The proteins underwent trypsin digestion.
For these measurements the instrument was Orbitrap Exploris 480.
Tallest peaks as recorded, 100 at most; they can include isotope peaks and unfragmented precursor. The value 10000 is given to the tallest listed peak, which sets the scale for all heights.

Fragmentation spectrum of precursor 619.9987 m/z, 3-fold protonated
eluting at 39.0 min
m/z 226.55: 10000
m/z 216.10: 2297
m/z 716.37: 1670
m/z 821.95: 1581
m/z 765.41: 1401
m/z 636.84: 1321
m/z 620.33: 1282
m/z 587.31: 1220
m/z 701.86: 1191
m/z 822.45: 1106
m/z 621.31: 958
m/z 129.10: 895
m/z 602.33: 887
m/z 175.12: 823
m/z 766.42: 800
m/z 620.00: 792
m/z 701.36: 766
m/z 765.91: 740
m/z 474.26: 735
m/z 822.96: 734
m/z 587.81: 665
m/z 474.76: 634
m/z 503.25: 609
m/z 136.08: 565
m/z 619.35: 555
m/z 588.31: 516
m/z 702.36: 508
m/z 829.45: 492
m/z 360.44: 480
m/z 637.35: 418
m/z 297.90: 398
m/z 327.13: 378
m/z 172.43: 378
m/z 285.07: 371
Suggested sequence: SQLKEVPEFRPGDTVR
Assignment confidence: 0.90
Mods: none
Molecular formula: C81H132N24O26
Calculated mass: 1856.9745 Da
Precursor error: -0.1 ppm
Bonds covered: 7 of 15
Neutral mass: 1856.974 Da
Order taken from the database: S1-Q2, P7-E8, F9-V15
Peak assignments: y1 175.12, b2 216.10, y8²⁺ 474.26, y8²⁺ 13C 474.76, y10²⁺ 587.31, y10²⁺ 13C 587.81, precursor³⁺ 620.00, precursor³⁺ 13C 620.33, y11²⁺ 636.84, y12²⁺ 701.36, y12²⁺ 13C 701.86, y12²⁺ 13C2 702.36, y13²⁺ 765.41, y13²⁺ 13C 765.91, y14²⁺ 821.95, y14²⁺ 13C 822.45, y14²⁺ 13C2 822.96